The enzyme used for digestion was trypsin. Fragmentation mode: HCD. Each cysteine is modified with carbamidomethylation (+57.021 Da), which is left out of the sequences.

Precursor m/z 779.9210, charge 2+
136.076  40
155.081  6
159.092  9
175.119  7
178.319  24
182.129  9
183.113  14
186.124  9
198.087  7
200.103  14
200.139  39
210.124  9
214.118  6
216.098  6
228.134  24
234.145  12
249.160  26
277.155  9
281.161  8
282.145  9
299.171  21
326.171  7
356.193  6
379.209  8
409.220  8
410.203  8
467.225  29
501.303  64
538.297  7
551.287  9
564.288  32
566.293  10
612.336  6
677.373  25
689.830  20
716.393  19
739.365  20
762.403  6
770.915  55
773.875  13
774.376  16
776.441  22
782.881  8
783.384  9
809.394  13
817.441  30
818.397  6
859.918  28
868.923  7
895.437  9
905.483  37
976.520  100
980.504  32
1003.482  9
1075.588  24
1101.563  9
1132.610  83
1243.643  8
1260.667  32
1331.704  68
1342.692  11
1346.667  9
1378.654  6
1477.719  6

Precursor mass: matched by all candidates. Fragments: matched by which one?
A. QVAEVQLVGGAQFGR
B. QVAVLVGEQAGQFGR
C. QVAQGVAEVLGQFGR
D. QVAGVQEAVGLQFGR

The answer is C. b and y ion matches: 6 for A, 7 for B, 14 for C and 11 for D.

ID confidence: near certain
Identified fragments:
| m/z | ion |
|---|---|
| 175.119 | y1 |
| 200.103 | AQ internal |
| 200.139 | a2 |
| 210.124 | b2-H2O |
| 228.134 | b2 |
| 281.161 | b3-H2O |
| 282.145 | b3-NH3 |
| 299.171 | b3 |
| 356.193 | VAQG internal |
| 379.209 | y3 |
| 409.220 | b4-H2O |
| 410.203 | b4-NH3 |
| 467.225 | b5-NH3 |
| 538.297 | y10++ |
| 564.288 | y5 |
| 566.293 | b6-NH3 |
| 677.373 | y6 |
| 770.915 | prec-H2O++ |
| 776.441 | y7 |
| 905.483 | y8 |
| 976.520 | y9 |
| 1075.588 | y10 |
| 1132.610 | y11 |
| 1243.643 | y12-NH3 |
| 1260.667 | y12 |
| 1331.704 | y13 |
Probably co-isolated: YIWEVAHHDLNVSATAQSLYTSQPGISK (4+, m/z 779.65): y2 234.145, b2 277.155, y5 501.303, y7 716.393, y8 817.441, y9 980.504, b11 1378.654, b12 1477.719